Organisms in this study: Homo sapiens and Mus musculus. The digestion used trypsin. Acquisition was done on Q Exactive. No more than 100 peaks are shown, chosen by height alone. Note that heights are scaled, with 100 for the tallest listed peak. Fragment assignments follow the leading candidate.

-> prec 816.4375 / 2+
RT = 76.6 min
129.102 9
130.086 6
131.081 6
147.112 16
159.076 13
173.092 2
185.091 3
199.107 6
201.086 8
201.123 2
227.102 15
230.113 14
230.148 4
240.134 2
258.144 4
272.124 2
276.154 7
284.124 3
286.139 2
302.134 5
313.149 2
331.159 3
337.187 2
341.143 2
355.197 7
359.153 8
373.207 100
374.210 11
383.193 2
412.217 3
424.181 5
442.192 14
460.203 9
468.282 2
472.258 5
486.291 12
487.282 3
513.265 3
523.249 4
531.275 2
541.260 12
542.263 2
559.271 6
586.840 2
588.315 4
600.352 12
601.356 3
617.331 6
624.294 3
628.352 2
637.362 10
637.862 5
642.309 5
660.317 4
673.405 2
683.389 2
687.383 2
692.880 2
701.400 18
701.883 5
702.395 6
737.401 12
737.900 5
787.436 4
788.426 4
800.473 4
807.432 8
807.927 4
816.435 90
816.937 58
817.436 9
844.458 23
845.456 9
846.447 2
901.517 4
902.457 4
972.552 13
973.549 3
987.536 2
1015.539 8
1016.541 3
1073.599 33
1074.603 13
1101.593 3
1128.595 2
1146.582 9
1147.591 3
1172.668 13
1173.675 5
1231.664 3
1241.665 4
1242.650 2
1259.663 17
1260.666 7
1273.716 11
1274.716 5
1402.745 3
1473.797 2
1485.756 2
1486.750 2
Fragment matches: 147.112 (y1+ +K), 276.154 (y2+ +E), 373.207 (y3+ +P), 486.291 (y4+ +L), 617.331 (y5+ +M), 787.436 (y7+ +GI), 844.458 (y8+ +G), 972.552 (y9+ +K), 1073.599 (y10+ +T), 1172.668 (y11+ +V), 586.840 (y11++), 1273.716 (y12+ +T), 637.362 (y12++), 1402.745 (y13+ +E), 701.883 (y13++), 1473.797 (y14+ +A), 737.401 (y14++), 159.076 (b2+ +SA), 230.113 (b3+ +A), 359.153 (b4+ +E), 460.203 (b5+ +T), 559.271 (b6+ +V), 660.317 (b7+ +T), 902.457 (b10+ +KGG), 1015.539 (b11+ +I), 1146.582 (b12+ +M), 1259.663 (b13+ +L), 1485.756 (b15+ +PE), 129.102 (y1-H2O+), 130.086 (y1-NH3+), 258.144 (y2-H2O+), 355.197 (y3-H2O+), 468.282 (y4-H2O+), 628.352 (y12-H2O++), 692.880 (y13-H2O++), 341.143 (b4-H2O+), 442.192 (b5-H2O+), 541.260 (b6-H2O+), 642.309 (b7-H2O+), 131.081 (a2+), 331.159 (a4+), 531.275 (a6+), 1231.664 (a13+), 807.432 (precursor-H2O++), 816.435 (precursor++), 173.092 (int. AE-CO), 199.107 (int. PE-CO), 201.086 (int. AE), 201.123 (int. TV), 227.102 (int. PE), 230.148 (int. TK), 272.124 (int. AAE), 284.124 (int. AET-H2O), 302.134 (int. AET), 374.210 (y3+ isotope), 542.263 (b6-H2O+ isotope), 637.862 (y12++ isotope), 737.900 (y14++ isotope), 807.927 (precursor-H2O++ isotope), 816.937 (precursor++ isotope), 817.436 (precursor++ 2nd isotope), 845.456 (y8+ isotope), 973.549 (y9+ isotope), 1016.541 (b11+ isotope), 1074.603 (y10+ isotope), 1147.591 (b12+ isotope), 1173.675 (y11+ isotope), 1260.666 (b13+ isotope), 1274.716 (y12+ isotope), 1486.750 (b15+ isotope)
Call: SAAETVTKGGIMLPEK - very high, 99%
Modifications: none; Theoretical neutral mass: 1630.8600 Da; Precursor mass error: +0.3 ppm; Bond coverage: 14 of 15; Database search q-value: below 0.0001; Residues the ladder does not order: S1-A2